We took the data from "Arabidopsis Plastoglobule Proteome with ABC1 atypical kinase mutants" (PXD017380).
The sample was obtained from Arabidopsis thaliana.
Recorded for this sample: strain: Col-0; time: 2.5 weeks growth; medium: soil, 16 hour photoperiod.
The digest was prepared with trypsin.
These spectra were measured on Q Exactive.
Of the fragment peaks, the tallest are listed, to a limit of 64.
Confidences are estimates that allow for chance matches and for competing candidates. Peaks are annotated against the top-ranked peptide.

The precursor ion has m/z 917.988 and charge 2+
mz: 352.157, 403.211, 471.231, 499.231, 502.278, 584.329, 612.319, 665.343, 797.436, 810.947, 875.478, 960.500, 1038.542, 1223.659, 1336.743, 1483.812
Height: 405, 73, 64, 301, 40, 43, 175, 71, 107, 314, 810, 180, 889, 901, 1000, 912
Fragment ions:
403.211	y4
502.278	y5 +V
665.343	y6 +Y
875.478	y8 +PI
1038.542	y9 +Y
1223.659	y10 +K(+57.02)
1336.743	y11 +L
1483.812	y12 +F
810.947	y13^2 +H
499.231	b4
612.319	b5 +L
797.436	b6 +K(+57.02)
960.500	b7 +Y
Assignment: DVHFLK(+57.02)YPIYVGGNR, 90%
Mods: carbamidomethylation on K6
Calculated monoisotopic mass: 1833.9526 Da
Intensity explained: 92%
Bonds covered: 9 of 14
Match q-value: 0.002
Neutral mass: 1833.961 Da
Order not shown by the fragments: D1-V2, P8-I9, G12-R15